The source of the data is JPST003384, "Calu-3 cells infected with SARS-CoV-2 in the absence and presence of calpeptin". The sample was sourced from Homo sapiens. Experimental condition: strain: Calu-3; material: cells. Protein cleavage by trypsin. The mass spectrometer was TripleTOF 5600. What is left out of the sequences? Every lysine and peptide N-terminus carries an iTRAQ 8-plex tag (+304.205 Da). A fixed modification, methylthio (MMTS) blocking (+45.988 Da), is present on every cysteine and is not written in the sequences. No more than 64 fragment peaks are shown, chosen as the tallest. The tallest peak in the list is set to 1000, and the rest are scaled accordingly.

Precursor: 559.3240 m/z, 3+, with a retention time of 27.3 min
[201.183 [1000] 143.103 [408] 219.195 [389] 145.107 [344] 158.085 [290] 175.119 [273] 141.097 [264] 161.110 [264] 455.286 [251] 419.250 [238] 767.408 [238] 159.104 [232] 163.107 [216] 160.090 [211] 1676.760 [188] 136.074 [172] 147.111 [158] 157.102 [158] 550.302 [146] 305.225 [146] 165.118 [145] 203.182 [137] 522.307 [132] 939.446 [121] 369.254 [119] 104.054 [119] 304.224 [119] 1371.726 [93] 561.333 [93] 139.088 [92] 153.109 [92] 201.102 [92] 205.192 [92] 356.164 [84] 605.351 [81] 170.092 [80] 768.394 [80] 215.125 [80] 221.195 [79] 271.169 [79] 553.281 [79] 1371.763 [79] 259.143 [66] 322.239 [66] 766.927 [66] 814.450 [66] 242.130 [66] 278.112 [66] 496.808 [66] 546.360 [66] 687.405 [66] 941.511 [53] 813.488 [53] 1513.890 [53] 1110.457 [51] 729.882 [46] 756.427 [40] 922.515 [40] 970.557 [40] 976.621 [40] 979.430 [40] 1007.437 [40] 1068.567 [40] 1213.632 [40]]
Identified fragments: 175.119 [y1+ +R] | 553.281 [y4+ +YNT] | 767.408 [y6+ +TI] | 939.446 [y8+ +GD] | 369.254 [b1++ +K] | 455.286 [b3++ +GD] | 259.143 [y2-NH3+] | 496.808 [b4-H2O++] | 136.074 [imm(Y)]
Putative IDs:
* KGDTIYNTR | high, 95%
Chemical formula: C59[13C]14H122N20[15N]2O22 | Error: -0.8 ppm | Explained intensity: 16% | Bonds covered: 4 of 8 | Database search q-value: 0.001 | Neutral mass: 1674.950 Da